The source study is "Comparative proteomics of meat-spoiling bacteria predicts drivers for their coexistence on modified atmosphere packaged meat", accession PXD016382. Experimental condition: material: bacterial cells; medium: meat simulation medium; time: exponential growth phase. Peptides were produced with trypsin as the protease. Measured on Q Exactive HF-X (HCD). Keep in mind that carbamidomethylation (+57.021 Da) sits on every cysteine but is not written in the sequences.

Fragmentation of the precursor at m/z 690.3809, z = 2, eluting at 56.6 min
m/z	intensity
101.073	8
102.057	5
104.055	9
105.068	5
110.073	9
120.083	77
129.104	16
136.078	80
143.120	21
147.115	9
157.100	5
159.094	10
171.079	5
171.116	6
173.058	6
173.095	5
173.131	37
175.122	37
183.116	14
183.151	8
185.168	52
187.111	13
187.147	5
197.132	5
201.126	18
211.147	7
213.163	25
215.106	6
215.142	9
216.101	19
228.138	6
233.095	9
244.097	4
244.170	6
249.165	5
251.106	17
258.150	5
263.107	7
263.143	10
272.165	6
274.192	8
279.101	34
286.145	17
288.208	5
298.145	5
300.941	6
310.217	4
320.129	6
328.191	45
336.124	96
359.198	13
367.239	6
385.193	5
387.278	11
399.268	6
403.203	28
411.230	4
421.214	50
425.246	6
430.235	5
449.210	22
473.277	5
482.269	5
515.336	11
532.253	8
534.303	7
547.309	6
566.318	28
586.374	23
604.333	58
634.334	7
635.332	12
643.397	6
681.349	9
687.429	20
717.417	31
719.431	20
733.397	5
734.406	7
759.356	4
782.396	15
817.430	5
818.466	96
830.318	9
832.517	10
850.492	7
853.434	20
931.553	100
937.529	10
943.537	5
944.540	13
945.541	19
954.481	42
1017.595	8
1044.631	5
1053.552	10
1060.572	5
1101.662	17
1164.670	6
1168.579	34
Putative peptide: YDGIITLGCVIR
Posterior probability: 0.99
Close rivals: -
Mods: only the fixed ones
Elemental formula: C61H102N16O18S
Backbone bonds with an ion: 10 of 11
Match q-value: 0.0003
Source protein: 6,7-dimethyl-8-ribityllumazine synthase (ribH, A0A1D2LNM6)
Organism: Brochothrix thermosphacta
Assigned peaks:
- 136.078: Imm-Y
- 175.122: y1
- 251.106: a2
- 272.165: int(TLG)
- 279.101: b2
- 286.145: int(DGI)
- 288.208: y2
- 336.124: b3
- 387.278: y3
- 421.214: a4
- 449.210: b4
- 547.309: y4
- 604.333: y5
- 717.417: y6
- 818.466: y7
- 931.553: y8
- 1044.631: y9
- 1101.662: y10
Apparently also in the isolation window: DGFDPIVGFAPDK (2+, m/z 689.35): y1 147.115, b2 173.058, b3 320.129, y3 359.198, y4 430.235, y7 733.397, y9 943.537